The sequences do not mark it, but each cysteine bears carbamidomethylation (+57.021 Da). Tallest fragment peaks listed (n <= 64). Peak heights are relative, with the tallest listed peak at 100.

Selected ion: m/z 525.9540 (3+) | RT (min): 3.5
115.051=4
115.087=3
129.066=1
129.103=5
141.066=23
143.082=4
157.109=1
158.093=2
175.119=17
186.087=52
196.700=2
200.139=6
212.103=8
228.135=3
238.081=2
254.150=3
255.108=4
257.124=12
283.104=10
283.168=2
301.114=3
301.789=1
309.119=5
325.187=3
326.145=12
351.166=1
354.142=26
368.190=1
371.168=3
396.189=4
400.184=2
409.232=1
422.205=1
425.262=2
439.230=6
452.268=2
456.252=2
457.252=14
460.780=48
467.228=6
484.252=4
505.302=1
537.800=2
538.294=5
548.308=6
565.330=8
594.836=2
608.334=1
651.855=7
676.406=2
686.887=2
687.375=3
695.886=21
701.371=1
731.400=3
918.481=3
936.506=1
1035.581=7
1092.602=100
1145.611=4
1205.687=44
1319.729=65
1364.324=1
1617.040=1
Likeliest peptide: GGAANIGDAGVKPHRR (firm)
Share of listed intensity explained: 80%
Bond coverage: 10 of 15
Protein match: Uncharacterized protein (SMACR_08053, A0A8S8ZTF9)
Position in protein: 47-62
Observed mass: 1574.840 Da
Stretches of unproven order: G10-K12, P13-R15
Labelled peaks:
- 115.05: b2+
- 115.09: int(AA-CO)
- 129.07: int(GA)
- 143.08: int(AA)
- 157.11: y1-H2O+
- 158.09: a3+
- 175.12: y1+
- 186.09: b3+
- 200.14: int(NI-CO)
- 228.14: int(NI)
- 257.12: b4+
- 283.17: y4++
- 301.11: int(GDAG)
- 354.14: b5-NH3+
- 371.17: b5+
- 400.18: int(NIGD)
- 425.26: y7++
- 452.27: y8-NH3++
- 460.78: y8++
- 467.23: b6-NH3+
- 484.25: b6+
- 537.80: y10-H2O++
- 538.29: y10-NH3++
- 548.31: y4-NH3+
- 565.33: y4+
- 594.84: y11-NH3++
- 651.86: y12-NH3++
- 676.41: y5-NH3+
- 686.89: y13-H2O++
- 687.38: y13-NH3++
- 695.89: y13++
- 701.37: b15++
- 731.40: y14++
- 1035.58: y9+
- 1092.60: y10+
- 1205.69: y11+
- 1319.73: y12+

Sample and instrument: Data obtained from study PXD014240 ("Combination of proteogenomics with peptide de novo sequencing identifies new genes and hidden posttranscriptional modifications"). Source species: Sordaria macrospora. Conditions of this sample: strain: R19027 (wild type); genotype: wild type; genome: PRJNA391581; material: mycelium; time: 7 days; medium: BMM liquid medium; method: trypsin digestion, pH 8. Cleavage enzyme: trypsin.